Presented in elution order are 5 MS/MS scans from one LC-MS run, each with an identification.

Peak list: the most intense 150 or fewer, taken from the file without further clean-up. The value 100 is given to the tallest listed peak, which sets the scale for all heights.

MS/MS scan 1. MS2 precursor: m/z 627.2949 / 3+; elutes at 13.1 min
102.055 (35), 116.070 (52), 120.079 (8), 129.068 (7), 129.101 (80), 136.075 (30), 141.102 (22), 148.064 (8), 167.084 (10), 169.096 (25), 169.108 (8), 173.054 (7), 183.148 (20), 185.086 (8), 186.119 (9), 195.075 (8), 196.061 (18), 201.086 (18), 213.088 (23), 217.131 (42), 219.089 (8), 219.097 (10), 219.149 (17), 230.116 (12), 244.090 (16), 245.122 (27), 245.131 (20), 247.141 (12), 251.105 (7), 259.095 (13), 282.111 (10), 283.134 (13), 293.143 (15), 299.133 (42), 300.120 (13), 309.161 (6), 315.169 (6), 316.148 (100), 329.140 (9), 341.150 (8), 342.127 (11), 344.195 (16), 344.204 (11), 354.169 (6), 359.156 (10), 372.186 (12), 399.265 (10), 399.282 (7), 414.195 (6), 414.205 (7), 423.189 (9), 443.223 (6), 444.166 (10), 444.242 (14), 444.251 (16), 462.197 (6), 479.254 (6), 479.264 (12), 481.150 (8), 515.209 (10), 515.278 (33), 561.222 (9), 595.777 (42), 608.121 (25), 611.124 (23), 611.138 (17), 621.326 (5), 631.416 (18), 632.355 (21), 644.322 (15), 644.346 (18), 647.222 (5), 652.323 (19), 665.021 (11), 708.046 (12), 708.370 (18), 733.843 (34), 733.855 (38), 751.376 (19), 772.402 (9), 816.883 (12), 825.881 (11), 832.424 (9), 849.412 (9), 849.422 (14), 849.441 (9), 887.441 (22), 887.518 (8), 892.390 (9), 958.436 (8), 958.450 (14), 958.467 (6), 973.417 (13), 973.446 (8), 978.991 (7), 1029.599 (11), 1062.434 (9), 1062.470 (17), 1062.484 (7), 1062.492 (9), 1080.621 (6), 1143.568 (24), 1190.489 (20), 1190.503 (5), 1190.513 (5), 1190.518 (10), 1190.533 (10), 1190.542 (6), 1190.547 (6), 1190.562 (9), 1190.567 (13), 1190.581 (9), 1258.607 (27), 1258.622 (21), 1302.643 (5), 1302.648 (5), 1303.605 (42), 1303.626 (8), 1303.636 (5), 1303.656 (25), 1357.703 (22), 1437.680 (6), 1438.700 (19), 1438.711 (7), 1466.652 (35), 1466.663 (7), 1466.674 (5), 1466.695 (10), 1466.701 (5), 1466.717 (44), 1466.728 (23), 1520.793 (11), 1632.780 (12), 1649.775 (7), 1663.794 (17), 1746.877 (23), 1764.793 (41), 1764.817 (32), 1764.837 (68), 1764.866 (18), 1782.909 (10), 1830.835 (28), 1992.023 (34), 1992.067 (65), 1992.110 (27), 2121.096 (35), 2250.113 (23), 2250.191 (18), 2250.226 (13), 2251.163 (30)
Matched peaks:
* 116.070 = y1
* 1303.605 = b11
* 299.133 = y3-H2O
* 595.777 = b10++
* 733.855 = b12++
* 102.055 = imm(E)
* 1764.817 = b15
* 136.075 = imm(Y)
* 169.096 = b2-NH3
* 1746.877 = b15-H2O
* 213.088 = y2-NH3
* 1438.700 = a12
* 652.323 = b11++
* 849.422 = b7
* 300.120 = y3-NH3
* 230.116 = y2
* 816.883 = b14-H2O++
* 1632.780 = b14-H2O
* 825.881 = b14++
* 342.127 = internal PED
* 1190.533 = b10
* 1466.695 = b12
* 186.119 = b2
* 832.424 = b7-NH3
* 341.150 = internal NPE
* 462.197 = internal YPSN
* 414.195 = y4
* 315.169 = b3
* 309.161 = b5-NH3++
Candidate peptides:
1. KGEYRTNPEDIYPSNP (prob. 90%)
PTMs: none
Monoisotopic mass: 1878.8748 Da
Bonds covered: 8 of 15

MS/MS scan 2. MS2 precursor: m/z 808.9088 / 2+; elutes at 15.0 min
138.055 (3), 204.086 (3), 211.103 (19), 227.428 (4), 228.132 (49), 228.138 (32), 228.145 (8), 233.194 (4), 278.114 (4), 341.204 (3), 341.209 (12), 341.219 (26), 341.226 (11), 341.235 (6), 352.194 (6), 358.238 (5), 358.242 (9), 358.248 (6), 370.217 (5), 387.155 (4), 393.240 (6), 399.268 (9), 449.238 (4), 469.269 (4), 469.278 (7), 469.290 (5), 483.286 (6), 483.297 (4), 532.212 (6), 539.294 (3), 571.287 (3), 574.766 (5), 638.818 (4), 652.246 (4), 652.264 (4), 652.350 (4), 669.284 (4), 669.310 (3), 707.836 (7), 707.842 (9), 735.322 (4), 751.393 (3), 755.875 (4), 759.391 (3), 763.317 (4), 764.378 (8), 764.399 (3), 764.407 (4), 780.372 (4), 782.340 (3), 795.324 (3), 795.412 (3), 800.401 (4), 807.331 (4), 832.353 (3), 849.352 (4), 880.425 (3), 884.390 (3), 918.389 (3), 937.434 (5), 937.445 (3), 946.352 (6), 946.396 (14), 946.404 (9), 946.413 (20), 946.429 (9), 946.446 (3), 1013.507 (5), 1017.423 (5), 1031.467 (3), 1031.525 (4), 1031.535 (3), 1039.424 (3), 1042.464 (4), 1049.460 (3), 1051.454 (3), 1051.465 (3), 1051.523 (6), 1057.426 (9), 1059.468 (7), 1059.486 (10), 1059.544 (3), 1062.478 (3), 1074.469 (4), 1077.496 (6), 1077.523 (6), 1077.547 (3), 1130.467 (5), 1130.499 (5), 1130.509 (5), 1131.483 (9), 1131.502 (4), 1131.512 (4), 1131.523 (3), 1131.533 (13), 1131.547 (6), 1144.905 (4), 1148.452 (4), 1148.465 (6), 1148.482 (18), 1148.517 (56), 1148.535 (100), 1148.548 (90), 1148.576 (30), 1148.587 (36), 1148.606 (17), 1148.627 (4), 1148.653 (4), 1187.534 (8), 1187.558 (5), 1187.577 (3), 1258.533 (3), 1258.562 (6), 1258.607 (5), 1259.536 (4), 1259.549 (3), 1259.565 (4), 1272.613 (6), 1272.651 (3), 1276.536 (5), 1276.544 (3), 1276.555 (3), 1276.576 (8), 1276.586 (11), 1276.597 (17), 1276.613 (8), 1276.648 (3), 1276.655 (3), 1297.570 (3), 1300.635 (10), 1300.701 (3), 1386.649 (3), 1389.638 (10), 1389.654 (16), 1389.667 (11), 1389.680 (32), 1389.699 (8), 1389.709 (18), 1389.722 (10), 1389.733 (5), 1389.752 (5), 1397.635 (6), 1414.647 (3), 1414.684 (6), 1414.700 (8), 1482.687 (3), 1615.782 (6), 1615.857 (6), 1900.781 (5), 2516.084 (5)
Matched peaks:
* 1148.535 = y10
* 228.132 = b2
* 1389.680 = y12
* 341.219 = b3
* 1276.597 = y11
* 1300.635 = b11
* 707.842 = b12++
* 764.378 = b13++
* 469.278 = b4
* 1414.684 = b12
* 1397.635 = b12-NH3
* 574.766 = y10++
* 1130.509 = y10-H2O
* 937.434 = y8
* 1131.502 = y10-H2O 13C
* 1131.512 = y10-H2O 13C
* 755.875 = b13-NH3++
* 800.401 = p-NH3++
* 1259.549 = y11-NH3
* 1272.651 = a11
* 1051.465 = y9
* 880.425 = y7
Candidate peptides:
1. VQLQPNGERDYNIA (prob. 99%)
PTMs: none
Monoisotopic mass: 1615.7954 Da
Bonds covered: 9 of 13

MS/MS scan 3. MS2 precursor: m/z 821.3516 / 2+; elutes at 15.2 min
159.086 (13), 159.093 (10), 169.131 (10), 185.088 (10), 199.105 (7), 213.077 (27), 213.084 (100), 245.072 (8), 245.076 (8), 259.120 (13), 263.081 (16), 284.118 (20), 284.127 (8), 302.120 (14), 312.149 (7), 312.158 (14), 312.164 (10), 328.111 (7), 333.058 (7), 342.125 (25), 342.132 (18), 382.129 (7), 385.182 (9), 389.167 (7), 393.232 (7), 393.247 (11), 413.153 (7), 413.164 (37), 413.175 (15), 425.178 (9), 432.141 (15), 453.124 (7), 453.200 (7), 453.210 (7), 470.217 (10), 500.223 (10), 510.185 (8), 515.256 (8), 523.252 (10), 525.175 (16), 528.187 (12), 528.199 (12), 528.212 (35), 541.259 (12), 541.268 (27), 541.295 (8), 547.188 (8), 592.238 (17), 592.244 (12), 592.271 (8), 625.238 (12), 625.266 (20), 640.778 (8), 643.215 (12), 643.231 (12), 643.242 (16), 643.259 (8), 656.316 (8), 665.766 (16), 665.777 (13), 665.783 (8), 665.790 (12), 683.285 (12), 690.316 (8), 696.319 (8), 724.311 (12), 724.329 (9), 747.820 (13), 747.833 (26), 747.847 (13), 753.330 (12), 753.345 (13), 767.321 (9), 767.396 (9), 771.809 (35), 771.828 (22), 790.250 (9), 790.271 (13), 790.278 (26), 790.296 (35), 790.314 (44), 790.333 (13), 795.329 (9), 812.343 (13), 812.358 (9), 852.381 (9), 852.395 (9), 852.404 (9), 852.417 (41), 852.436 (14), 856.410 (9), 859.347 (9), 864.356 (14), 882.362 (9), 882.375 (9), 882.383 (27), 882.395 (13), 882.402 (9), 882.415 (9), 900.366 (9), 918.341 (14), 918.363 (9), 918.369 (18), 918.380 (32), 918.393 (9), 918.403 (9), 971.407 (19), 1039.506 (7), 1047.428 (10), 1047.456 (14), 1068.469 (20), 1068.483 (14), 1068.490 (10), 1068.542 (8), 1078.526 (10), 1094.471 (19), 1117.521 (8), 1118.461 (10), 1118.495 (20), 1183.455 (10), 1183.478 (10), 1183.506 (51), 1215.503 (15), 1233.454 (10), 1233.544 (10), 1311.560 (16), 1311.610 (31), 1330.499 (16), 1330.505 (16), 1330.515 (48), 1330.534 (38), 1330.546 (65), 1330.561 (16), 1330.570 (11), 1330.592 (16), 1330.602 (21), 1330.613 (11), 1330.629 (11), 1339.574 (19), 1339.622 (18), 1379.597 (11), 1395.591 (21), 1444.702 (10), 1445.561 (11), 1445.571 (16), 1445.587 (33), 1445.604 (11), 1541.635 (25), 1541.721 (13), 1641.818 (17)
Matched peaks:
* 1330.546 = y11
* 852.417 = b8
* 413.164 = internal PDAE
* 528.212 = internal PEDW
* 790.296 = y6
* 771.809 = y13++
* 918.380 = y7
* 342.132 = internal PED
* 1445.571 = y12
* 263.081 = y2
* 1215.503 = y10-H2O
* 1047.456 = y8
* 312.158 = b3
* 812.343 = p-H2O++
* 747.820 = b13++
* 665.777 = y11++
* 643.231 = internal PEDWD
* 625.238 = internal PDPDAE
* 724.311 = b7
* 541.259 = internal PDAEK
* 1379.597 = b12
* 1233.454 = y10
* 470.217 = internal KPED
* 1118.461 = y9
* 1078.526 = b10
* 169.131 = a2
* 159.093 = imm(W)
* 900.366 = y7-H2O
* 696.319 = a7
* 690.316 = b12++
* 245.076 = y2-H2O
* 284.127 = internal PDA
* 328.111 = internal DPD
Candidate peptides:
1. VPDPDAEKPEDWDE (prob. 99%)
PTMs: none
Monoisotopic mass: 1640.6842 Da
Bonds covered: 11 of 13

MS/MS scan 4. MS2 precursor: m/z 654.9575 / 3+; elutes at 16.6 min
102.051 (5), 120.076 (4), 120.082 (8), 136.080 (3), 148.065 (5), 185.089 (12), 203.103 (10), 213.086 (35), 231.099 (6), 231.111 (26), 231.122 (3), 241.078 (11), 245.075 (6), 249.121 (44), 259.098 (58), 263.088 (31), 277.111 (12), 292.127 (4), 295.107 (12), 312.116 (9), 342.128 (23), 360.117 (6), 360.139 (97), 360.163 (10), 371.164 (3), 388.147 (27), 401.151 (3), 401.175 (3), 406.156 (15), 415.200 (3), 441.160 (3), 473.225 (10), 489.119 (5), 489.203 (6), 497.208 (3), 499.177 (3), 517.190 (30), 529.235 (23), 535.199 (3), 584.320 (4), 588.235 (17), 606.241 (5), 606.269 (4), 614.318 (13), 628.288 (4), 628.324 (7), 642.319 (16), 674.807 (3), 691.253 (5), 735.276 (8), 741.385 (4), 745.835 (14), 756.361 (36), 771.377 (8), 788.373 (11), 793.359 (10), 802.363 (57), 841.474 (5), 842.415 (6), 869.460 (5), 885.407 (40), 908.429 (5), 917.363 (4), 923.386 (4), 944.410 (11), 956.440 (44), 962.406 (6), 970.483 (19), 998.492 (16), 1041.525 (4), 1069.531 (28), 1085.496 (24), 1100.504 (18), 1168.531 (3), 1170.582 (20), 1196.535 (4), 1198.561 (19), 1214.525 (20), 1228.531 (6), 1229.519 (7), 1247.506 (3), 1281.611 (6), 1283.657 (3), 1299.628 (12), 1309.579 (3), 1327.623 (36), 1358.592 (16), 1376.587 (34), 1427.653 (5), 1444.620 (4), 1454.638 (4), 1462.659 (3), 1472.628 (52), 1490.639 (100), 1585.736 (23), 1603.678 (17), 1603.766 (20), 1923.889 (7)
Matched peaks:
* 1490.639 = b12
* 360.139 = y3
* 259.098 = b2-H2O
* 802.363 = b13++
* 1472.628 = b12-H2O
* 249.121 = a2
* 213.086 = internal PD
* 1376.587 = b11
* 263.088 = y2
* 517.190 = b4-H2O
* 388.147 = b3-H2O
* 1585.736 = b13-H2O
* 342.128 = y3-H2O
* 529.235 = internal REEN
* 1603.766 = b13
* 1100.504 = y9
* 588.235 = b5-H2O
* 1358.592 = b11-H2O
* 406.156 = b3
* 745.835 = b12++
* 185.089 = internal PD-CO
* 277.111 = b2
* 944.410 = b8-H2O
* 793.359 = b13-H2O++
* 473.225 = y4
* 735.276 = b6
* 120.082 = imm(F)
* 1229.519 = b10-H2O
* 245.075 = y2-H2O
* 962.406 = b8
* 1228.531 = y10
* 606.241 = b5
* 102.051 = a1
* 908.429 = b15++
* 148.065 = y1
* 606.269 = y10-NH3++
* 1462.659 = a12
* 535.199 = b4
* 1247.506 = b10
Candidate peptides:
1. EFEEAEQVREENLPDE (prob. 99%)
PTMs: none
Monoisotopic mass: 1961.8490 Da
Bonds covered: 13 of 15

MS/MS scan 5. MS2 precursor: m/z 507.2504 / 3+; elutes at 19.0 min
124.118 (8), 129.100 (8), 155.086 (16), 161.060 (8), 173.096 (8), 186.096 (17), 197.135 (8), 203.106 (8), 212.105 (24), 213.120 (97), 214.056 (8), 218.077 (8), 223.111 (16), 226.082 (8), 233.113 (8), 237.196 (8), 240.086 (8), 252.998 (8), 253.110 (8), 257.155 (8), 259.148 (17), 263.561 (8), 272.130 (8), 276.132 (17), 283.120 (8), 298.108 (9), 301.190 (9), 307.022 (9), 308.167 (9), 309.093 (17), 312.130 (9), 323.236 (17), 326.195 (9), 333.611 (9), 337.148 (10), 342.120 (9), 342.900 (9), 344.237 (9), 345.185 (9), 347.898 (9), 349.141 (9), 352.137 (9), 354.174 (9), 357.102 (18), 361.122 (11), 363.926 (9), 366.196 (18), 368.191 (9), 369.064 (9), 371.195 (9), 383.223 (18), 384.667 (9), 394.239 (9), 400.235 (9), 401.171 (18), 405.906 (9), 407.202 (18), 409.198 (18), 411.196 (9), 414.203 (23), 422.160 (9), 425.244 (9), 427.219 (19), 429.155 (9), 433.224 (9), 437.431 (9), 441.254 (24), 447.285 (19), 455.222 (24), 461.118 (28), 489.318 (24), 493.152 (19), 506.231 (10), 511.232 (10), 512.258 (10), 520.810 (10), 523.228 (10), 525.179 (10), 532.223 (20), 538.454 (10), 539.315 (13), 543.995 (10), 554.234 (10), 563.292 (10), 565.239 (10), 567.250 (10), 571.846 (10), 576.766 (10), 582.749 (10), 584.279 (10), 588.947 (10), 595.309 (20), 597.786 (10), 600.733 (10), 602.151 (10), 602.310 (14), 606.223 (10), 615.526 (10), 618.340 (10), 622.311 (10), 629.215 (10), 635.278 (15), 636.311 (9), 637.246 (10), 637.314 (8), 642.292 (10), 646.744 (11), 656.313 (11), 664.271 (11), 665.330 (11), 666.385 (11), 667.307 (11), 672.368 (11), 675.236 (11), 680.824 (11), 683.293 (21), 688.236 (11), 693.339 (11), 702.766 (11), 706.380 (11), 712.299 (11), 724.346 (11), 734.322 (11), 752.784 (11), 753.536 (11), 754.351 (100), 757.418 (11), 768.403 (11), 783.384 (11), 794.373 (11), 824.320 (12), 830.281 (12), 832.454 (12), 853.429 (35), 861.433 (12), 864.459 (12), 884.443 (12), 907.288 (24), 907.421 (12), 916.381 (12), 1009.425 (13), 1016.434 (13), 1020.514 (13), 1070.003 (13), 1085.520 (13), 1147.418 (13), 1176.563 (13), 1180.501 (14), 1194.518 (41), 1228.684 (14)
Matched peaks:
* 754.351 = b8
* 213.120 = y2
* 1194.518 = b12
* 853.429 = b9
* 683.293 = b7
* 401.171 = b4
* 1176.563 = b12-H2O
* 667.307 = y6
* 354.174 = internal PNAA
* 326.195 = y3
* 272.130 = b3
Candidate peptides:
1. AAEEPNAAVPDEIPP (prob. 90%)
PTMs: none
Monoisotopic mass: 1518.7202 Da
Bonds covered: 7 of 14

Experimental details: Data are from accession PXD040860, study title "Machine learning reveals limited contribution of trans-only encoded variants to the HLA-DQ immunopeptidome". Taxon: Homo sapiens. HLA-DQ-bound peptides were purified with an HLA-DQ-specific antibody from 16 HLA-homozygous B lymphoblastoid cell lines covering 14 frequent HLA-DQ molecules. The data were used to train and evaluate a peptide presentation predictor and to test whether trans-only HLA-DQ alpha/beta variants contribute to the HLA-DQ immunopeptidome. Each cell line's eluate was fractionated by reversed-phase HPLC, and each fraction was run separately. The spectra come from peptides that were not subjected to protease digestion. The mass spectrometer was TripleTOF 5600.